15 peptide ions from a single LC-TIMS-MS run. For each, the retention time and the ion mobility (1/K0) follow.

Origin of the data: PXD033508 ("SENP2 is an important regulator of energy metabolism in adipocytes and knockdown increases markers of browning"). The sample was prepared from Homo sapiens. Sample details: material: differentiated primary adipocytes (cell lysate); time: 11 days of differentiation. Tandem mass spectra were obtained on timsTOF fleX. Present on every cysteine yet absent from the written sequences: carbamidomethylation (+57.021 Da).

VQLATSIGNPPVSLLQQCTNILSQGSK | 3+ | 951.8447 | 64.0 min | 1.024
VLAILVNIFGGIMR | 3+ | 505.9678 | 80.7 min | 0.828
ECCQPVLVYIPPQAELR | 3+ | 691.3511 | 51.3 min | 0.909
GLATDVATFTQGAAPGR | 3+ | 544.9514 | 42.4 min | 0.833
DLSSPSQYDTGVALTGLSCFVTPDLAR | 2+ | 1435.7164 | 78.1 min | 1.371
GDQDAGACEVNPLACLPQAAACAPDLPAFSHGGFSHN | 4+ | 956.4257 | 65.0 min | 1.055
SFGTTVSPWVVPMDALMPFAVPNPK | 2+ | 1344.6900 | 80.2 min | 1.330
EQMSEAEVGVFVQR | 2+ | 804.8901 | 35.3 min | 1.020
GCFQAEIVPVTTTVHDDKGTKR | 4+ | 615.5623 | 20.9 min | 0.835
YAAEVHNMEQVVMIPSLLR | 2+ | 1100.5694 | 61.5 min | 1.212
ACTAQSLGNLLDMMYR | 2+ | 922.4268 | 75.5 min | 1.116
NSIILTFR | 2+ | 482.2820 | 40.3 min | 0.796
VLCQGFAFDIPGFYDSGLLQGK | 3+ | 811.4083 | 79.3 min | 1.007
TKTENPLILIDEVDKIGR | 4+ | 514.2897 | 57.6 min | 0.796
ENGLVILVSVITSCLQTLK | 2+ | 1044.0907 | 82.0 min | 1.245